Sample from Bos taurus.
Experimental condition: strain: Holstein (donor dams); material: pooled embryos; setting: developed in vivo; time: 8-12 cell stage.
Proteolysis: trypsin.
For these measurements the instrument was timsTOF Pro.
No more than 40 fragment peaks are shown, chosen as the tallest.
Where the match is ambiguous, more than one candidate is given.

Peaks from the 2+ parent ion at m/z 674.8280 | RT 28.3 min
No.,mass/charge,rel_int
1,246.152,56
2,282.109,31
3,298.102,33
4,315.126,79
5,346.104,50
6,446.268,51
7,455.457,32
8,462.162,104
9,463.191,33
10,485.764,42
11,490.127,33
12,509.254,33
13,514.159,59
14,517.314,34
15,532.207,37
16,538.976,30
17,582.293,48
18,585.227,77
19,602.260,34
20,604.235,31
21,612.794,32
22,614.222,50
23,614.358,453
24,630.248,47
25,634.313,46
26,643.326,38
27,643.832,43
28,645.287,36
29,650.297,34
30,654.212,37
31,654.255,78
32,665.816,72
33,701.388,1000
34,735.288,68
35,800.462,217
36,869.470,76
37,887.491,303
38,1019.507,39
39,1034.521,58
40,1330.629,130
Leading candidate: ANEM(+15.99)SVSPASLAR, firm
Modified residues: oxidation on M4
Molecular formula: C54H93N17O21S
Mass error: -2.8 ppm
Explained intensity: 72%
Protein match: Cysteine--tRNA ligase, mitochondrial (CARS2, Q2KIF8)
Residues: 121-133
Precursor neutral mass: 1347.641 Da
Annotated peaks:
246.152	y2
446.268	y4
517.314	y5
614.358	y6
701.388	y7
800.462	y8
887.491	y9
1034.521	y10
582.293	y11^2
315.126	b3
462.162	b4
735.288	b7
869.470	y9-H2O
509.254	y10-NH3^2
298.102	b3-NH3
630.248	b6-H2O
665.816	parent-H2O^2